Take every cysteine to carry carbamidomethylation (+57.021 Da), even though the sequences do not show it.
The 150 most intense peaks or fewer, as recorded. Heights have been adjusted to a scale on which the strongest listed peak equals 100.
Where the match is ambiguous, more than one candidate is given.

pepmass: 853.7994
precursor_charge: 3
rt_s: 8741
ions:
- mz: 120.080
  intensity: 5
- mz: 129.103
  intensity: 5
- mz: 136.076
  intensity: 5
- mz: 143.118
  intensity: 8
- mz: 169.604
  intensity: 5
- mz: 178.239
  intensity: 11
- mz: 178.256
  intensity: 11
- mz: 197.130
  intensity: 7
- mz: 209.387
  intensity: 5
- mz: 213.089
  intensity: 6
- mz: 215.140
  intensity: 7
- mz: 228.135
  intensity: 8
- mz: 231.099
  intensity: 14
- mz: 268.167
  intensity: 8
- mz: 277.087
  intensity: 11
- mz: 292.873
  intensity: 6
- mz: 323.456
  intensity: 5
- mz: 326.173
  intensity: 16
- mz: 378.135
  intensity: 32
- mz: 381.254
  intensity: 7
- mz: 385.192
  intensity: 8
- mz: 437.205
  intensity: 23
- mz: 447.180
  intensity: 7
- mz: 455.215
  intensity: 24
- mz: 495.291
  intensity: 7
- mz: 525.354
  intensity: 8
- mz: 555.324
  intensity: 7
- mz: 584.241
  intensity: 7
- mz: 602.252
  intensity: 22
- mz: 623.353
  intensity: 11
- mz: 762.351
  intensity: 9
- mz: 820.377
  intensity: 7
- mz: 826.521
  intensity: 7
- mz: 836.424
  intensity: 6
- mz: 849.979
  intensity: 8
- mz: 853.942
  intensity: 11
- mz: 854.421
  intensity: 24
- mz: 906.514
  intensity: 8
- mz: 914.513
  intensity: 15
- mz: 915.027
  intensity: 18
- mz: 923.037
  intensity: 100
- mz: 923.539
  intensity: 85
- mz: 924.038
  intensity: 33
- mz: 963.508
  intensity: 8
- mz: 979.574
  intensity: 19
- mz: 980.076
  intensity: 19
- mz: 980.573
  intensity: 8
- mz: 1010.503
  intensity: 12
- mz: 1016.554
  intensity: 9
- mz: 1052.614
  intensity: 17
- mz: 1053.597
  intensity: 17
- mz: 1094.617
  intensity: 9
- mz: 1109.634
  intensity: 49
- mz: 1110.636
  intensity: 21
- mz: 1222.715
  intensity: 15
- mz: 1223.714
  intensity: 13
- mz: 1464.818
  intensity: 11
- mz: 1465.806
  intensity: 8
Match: (-17.03)-QITEM(+15.99)LPGILNQLGPESLTHLKK (90%)
Elemental formula: C114H191N29O35S; Theoretical neutral mass: 2558.3778 Da; Precursor mass error: -0.6 ppm; Bond coverage: 10 of 22; Protein match: Transcription factor BTF3 homolog (icd-1, Q18885); Residues: 100-122; Taxon: Caenorhabditis elegans; Precursor neutral mass: 2558.376 Da; Residues whose order the peaks leave open: Q1-T3, P7-L10, N11-Q12, P15-E16, S17-T19, H20-K23
Assignments:
- y1-H2O, 129.10
- a2, 197.13
- TE-H2O internal, 213.09
- IT internal, 215.14
- LN internal, 228.14
- TE internal, 231.10
- LPG internal, 268.17
- EM(+15.99) internal, 277.09
- b3, 326.17
- TEM(+15.99) internal, 378.14
- LPGI internal, 381.25
- b4-H2O, 437.21
- b4, 455.22
- PGILN internal, 495.29
- y4, 525.35
- y10++, 555.32
- b5-H2O, 584.24
- b5, 602.25
- PGILNQ internal, 623.35
- y7, 826.52
- y17-NH3++, 914.51
- y17++, 923.04
- y17++ iso1, 923.54
- y17++ iso2, 924.04
- y18++, 979.57
- y18++ iso1, 980.08
- y18++ iso2, 980.57
- y9, 1052.61
- y10, 1109.63
- y10 iso1, 1110.64
- y11, 1222.72
- y11 iso1, 1223.71
- y13, 1464.82

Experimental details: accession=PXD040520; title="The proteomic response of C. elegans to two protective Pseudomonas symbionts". The specimen is from Caenorhabditis elegans. Sample details: material: whole body; genotype: wild type; treatment: Escherichia coli OP50 (control); time: 12 h post L4 (young adult); medium: peptone-free medium plates. Protease for the digest: trypsin. Acquisition: HCD on Orbitrap Fusion Lumos.